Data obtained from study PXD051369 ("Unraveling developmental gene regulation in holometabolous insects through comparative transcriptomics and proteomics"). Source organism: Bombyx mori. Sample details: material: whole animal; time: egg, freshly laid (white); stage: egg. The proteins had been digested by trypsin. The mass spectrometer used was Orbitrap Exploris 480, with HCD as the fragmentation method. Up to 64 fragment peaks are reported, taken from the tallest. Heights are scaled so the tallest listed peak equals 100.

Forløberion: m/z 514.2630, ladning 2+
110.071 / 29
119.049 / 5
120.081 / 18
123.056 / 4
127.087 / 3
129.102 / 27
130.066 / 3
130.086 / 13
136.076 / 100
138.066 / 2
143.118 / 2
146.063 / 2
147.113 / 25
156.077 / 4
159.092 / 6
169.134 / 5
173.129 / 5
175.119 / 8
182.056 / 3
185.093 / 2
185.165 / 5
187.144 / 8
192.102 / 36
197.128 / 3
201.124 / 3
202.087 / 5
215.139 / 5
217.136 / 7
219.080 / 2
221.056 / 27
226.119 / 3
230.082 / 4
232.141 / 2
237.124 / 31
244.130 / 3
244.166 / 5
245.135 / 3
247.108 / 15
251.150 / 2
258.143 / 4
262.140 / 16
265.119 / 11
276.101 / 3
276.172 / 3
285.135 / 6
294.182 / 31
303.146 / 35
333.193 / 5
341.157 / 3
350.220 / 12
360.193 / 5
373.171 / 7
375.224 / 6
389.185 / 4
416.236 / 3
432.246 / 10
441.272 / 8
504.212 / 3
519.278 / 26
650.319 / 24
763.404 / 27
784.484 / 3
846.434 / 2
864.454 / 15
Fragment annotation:
147.113 → y1
262.140 → y2
375.224 → y3
432.246 → y4
519.278 → y5
650.319 → y6
763.404 → y7
864.454 → y8
265.119 → b2
129.102 → y1-H2O
130.086 → y1-NH3
244.130 → y2-H2O
846.434 → y8-H2O
247.108 → b2-H2O
360.193 → b3-H2O
237.124 → a2
187.144 → int(TL-CO)
197.128 → int(TL-H2O)
215.139 → int(TL)
217.136 → int(LM-CO)
219.080 → int(MS)
245.135 → int(LM)
258.143 → int(SGL)
276.101 → int(MSG)
373.171 → int(SGLD)
389.185 → int(LMSG)
136.076 → Imm-Y
Best hit: YTLMSGLDK 90%
Chemical formula: C45H74N10O15S | Calculated mass: 1026.5056 Da | Explained intensity: 57% | Bond coverage: 8 of 8 | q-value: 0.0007 | Protein: Succinate-semialdehyde dehydrogenase, mitochondrial (A0A8R1WP59) | Position in protein: 506-514 | Order taken from the database: none